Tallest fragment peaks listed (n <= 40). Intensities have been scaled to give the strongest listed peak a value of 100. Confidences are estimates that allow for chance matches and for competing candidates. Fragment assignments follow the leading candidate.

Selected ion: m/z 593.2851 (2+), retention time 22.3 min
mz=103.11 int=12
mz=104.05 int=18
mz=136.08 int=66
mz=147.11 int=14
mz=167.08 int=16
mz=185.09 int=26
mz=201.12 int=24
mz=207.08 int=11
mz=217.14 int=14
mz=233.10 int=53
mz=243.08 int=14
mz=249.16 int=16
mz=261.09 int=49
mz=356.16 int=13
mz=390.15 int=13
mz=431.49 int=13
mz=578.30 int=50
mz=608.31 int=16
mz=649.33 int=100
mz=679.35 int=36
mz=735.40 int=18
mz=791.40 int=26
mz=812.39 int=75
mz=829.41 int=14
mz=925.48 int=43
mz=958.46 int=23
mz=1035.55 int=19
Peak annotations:
147.11,y1
578.30,y5
649.33,y6
812.39,y7
925.48,y8
261.09,b2
243.08,b2-H2O
356.16,b3-H2O
233.10,a2
104.05,imm M
136.08,imm Y
Putative peptide: EMLYACTNIK [99%]
Calculated monoisotopic mass: 1184.5570 Da; Explained intensity: 62%; Residues whose order the peaks leave open: E1-M2, C6-I9

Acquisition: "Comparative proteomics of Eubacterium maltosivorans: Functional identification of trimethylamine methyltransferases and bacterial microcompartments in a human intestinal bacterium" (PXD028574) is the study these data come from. Organism of origin: Eubacterium maltosivorans. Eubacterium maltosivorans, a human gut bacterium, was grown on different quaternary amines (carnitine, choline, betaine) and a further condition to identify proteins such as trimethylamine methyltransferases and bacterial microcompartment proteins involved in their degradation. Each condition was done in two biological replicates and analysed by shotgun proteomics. Conditions of this sample: material: cells; medium: basal medium with 2.5 g/L peptone and 2.5 g/L yeast extract; time: late exponential phase. The proteins had been digested by trypsin. How were the spectra acquired? On Orbitrap Exploris 480, using HCD.